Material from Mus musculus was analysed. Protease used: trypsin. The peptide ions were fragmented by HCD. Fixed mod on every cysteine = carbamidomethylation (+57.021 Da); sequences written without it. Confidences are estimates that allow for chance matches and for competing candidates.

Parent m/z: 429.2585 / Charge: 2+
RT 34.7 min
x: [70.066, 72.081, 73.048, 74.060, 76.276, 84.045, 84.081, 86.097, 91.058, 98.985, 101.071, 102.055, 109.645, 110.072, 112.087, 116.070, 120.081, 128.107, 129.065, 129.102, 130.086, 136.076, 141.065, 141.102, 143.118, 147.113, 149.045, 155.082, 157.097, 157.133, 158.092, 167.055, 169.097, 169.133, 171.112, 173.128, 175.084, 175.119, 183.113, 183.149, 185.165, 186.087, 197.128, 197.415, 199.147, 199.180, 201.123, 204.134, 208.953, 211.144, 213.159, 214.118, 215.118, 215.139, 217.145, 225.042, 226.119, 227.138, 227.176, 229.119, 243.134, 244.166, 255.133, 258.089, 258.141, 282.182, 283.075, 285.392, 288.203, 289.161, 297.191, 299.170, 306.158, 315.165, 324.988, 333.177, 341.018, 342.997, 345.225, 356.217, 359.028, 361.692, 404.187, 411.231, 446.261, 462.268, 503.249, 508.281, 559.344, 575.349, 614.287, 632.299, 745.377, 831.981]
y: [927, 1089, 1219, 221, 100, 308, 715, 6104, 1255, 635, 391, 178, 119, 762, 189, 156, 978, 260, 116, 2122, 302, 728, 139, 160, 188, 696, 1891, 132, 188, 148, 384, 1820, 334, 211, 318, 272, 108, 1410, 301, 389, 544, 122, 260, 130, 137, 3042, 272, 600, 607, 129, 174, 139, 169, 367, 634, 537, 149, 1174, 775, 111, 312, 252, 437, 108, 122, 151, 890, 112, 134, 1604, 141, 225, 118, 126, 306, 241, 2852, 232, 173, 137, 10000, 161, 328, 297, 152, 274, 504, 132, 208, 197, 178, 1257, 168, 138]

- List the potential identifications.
  * LGQIIEGK, 99%

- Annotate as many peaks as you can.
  [(147.113, "y1"), (204.134, "y2"), (333.177, "y3"), (446.261, "y4"), (559.344, "y5"), (171.112, "b2"), (299.170, "b3"), (129.102, "y1-H2O"), (130.086, "y1-NH3"), (315.165, "y3-H2O"), (215.118, "y4-NH3++"), (143.118, "a2"), (84.045, "E-H2O immonium"), (84.081, "K-NH3 immonium"), (86.097, "L/I immonium"), (101.071, "Q immonium"), (102.055, "E immonium")]